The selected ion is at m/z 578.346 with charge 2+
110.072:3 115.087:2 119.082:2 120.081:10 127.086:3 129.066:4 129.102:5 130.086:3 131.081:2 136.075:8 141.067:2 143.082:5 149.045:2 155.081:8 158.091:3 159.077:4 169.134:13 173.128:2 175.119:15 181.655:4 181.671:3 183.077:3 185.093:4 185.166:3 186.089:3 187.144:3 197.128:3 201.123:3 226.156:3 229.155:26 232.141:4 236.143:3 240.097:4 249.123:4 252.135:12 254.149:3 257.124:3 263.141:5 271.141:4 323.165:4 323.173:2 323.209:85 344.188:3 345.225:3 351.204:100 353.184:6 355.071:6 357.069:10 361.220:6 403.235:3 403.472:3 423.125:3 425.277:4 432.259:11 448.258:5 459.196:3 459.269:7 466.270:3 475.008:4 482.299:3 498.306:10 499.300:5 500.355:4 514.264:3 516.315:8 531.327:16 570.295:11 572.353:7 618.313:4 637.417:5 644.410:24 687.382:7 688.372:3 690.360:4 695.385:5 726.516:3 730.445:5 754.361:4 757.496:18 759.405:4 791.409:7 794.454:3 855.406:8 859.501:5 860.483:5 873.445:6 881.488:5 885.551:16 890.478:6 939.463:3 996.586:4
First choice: AAQQLLVASVR
ID confidence: very strong, 99%
PTMs: none | Formula: C50H90N16O15 | Theoretical neutral mass: 1154.6772 Da | Explained intensity: 19% | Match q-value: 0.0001 | From protein: UPF0749 protein Rv1823 (Rv1823, P9WFG1) | Protein positions: 99-109 | Taxon: Mycobacterium tuberculosis | Measured neutral mass: 1154.677 Da | Order not fixed by the main ion series: S9-V10
Assignments: y1 = 175.119, y3 = 361.220, y4 = 432.259, y5 = 531.327, y6 = 644.410, y7 = 757.496, y8 = 885.551, b2 = 143.082, b3 = 271.141, y1-NH3 = 158.091, y9-NH3 = 996.586, y9-H2O²⁺ = 498.306, a2 = 115.087

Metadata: The sample material stems from Mycobacterium tuberculosis H37Rv. enzyme=trypsin. Spectra from Orbitrap Eclipse.